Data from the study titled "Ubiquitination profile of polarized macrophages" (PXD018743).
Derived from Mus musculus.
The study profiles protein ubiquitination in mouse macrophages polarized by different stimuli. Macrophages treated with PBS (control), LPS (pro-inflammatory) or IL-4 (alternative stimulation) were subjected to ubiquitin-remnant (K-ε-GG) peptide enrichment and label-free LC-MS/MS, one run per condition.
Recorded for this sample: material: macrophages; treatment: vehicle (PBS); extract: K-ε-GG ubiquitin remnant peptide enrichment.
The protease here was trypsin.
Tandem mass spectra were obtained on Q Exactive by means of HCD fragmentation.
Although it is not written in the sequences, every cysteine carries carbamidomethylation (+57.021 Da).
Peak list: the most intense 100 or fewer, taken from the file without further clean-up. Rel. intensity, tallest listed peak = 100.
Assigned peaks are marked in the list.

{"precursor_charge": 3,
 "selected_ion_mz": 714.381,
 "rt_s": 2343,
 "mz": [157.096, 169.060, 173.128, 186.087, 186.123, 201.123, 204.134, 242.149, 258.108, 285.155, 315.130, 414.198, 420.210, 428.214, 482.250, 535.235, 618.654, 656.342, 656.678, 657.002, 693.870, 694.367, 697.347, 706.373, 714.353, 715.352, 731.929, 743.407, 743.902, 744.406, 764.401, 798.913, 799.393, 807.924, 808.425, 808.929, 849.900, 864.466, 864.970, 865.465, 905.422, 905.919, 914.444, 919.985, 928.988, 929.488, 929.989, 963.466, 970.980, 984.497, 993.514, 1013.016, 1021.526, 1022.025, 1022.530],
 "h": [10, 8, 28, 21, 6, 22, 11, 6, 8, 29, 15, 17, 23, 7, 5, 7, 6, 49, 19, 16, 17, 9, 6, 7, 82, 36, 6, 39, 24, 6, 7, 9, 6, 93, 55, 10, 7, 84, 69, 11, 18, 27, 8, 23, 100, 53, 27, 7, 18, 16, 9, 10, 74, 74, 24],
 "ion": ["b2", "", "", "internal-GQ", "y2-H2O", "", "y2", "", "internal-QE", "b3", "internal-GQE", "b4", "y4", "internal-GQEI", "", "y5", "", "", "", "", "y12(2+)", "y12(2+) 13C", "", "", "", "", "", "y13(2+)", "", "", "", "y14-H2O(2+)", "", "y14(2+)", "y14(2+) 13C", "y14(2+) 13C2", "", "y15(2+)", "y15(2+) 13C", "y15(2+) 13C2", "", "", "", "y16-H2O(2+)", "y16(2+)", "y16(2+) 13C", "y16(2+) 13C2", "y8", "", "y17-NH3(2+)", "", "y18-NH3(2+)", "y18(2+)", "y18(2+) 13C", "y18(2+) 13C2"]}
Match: VGQEIEVRPGIVSK(gg)DSEGK
Confidence: 99%
Modifications: a diglycine remnant of ubiquitin on K14; Chemical formula: C90H153N27O33; Source protein: Eukaryotic translation initiation factor 2 subunit 3, X-linked (Eif2s3x, Q9Z0N1); Taxon: Mus musculus; Measured neutral mass: 2140.121 Da